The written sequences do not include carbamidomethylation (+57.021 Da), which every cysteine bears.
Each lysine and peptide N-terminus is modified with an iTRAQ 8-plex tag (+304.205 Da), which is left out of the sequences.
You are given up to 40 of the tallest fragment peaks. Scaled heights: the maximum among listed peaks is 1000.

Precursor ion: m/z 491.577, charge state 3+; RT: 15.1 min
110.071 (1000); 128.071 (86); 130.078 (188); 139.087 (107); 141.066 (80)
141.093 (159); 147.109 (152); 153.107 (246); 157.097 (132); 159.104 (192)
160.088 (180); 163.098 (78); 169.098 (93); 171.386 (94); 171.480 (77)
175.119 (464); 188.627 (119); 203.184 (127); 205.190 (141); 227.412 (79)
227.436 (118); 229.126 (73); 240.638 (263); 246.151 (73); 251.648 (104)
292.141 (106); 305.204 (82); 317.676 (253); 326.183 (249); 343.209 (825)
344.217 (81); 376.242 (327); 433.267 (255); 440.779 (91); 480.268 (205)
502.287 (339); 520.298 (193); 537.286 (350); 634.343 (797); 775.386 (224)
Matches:
1. AGSM[+15.9949]GDPGHPAR [99%]
Chemical formula: C53[13C]7H97N20[15N]O20S; Bonds covered: 9 of 11; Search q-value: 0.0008; Residues whose order the peaks leave open: M4-D6
Interpreted peaks:
Imm-H	110.071
int PA	169.098
y(1)	175.119
y(2)-NH3	229.126
y(4)^2	240.638
y(2)	246.151
int PGH	292.141
y(6)^2	317.676
y(3)-NH3	326.183
y(3)	343.209
b(1)	376.242
b(2)	433.267
y(4)	480.268
b(3)-H2O	502.287
b(3)	520.298
y(5)	537.286
y(6)	634.343
b(6)-CH4SO	775.386

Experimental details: Species: Capra hircus. Experimental condition: strain: Anhui white goat; material: ovary; itraq mix: prepubertal and pubertal ovaries. Proteolysis: trypsin. Acquisition was done on Q Exactive HF.